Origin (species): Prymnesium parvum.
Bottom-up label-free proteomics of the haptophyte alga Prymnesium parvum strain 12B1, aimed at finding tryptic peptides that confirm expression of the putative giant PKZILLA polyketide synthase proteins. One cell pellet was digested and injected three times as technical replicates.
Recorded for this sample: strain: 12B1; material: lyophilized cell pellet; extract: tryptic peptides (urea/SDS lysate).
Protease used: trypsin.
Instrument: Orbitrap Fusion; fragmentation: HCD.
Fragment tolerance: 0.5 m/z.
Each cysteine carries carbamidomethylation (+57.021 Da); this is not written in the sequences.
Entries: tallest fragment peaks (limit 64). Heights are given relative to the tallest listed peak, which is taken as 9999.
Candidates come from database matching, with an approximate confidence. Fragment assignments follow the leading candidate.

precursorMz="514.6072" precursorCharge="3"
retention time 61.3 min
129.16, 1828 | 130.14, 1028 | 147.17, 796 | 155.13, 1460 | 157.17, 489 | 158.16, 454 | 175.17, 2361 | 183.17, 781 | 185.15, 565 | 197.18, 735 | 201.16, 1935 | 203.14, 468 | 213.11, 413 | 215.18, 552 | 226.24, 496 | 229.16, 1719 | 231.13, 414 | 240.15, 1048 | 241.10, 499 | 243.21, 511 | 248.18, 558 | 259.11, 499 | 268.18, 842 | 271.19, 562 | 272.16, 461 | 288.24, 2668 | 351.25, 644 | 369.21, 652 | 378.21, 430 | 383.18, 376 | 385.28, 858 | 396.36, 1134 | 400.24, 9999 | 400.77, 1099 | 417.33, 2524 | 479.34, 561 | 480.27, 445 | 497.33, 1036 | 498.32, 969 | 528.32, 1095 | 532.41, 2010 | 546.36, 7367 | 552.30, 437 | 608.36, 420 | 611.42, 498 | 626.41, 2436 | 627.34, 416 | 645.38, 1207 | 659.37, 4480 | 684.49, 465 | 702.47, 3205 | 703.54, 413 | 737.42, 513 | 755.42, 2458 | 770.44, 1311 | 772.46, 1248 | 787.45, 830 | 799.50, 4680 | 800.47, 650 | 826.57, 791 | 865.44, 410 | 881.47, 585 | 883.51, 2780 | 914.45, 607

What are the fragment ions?
y1 +R 175.17
y2 +I 288.24
y3 +E 417.33
y4 +E 546.36
y5 +I 659.37
y6 +Q 787.45
b2 +KP 226.24
b4 +GL 396.36
b5 +T 497.33
b6 +E 626.41
b7 +E 755.42
b8 +Q 883.51
b12++ 684.49
y1-H2O 157.17
y2-NH3 271.19
y3-NH3 400.24
y4-H2O 528.32
y6-NH3 770.44
y6-H2O++ 385.28
b5-H2O 479.34
b6-H2O 608.36
b7-H2O 737.42
b8-H2O 865.44
b6 isotope 627.34

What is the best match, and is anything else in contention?
KPGLTEEQIEEIR (near certain)

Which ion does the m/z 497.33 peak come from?
mz=497.33; ion=b5; description=the first 5 residues (KPGLT), charge 1+

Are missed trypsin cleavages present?
No missed sites.

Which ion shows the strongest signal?
The peak at m/z 400.24 is y3-NH3: the last 3 residues (EIR), charge 1+ after loss of ammonia.

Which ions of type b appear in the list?
b2, b4, b5, b6, b7, b8 and b12.